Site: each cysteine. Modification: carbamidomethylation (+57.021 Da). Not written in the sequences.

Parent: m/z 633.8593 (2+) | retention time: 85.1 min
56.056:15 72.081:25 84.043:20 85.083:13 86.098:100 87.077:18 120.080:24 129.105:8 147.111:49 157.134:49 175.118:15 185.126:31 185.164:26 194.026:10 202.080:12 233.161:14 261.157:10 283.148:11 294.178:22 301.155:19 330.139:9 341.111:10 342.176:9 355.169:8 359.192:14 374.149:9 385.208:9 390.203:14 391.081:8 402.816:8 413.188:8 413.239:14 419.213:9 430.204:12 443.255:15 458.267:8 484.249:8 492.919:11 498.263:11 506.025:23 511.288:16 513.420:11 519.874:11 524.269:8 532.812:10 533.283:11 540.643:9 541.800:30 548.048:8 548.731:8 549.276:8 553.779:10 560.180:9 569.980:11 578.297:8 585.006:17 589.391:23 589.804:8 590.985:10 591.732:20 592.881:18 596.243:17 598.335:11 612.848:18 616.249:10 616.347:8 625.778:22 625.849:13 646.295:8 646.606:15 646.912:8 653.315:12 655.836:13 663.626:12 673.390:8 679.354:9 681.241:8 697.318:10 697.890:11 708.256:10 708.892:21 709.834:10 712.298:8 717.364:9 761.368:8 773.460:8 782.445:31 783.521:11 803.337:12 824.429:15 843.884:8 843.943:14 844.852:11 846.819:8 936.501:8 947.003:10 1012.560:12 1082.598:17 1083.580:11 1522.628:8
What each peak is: imm(V) = 72.081 | imm(E-H2O) = 84.043 | imm(L/I) = 86.098 | imm(F) = 120.080 | y1 = 147.111 | a2 = 157.134 | b2 = 185.126 | y2 = 294.178 | y8-NH3^2+ = 533.283 | y8^2+ = 541.800 | y9^2+ = 598.335 | y6 = 782.445 | y7-NH3 = 936.501 | y8 = 1082.598
Matches:
  AIEK[Carbamyl]FIEVFK (prob. 85%)
  none of these (prob. 15%)
Modified residues: carbamylation on K4; Molecular formula: C61H95N13O16; Monoisotopic mass: 1265.7020 Da; Error: +1.6 ppm; Cleavages seen: 5 of 9; Observed mass: 1265.704 Da; Residues the ladder does not order: E3-K4, F5-V8

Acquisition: Sample species: Morus alba. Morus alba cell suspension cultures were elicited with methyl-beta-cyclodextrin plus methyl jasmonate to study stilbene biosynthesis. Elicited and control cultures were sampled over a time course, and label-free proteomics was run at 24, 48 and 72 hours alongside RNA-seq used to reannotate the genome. The digestion used trypsin. The instrument in this experiment was 6550 iFunnel Q-TOF LC/MS; ions were fragmented by CID.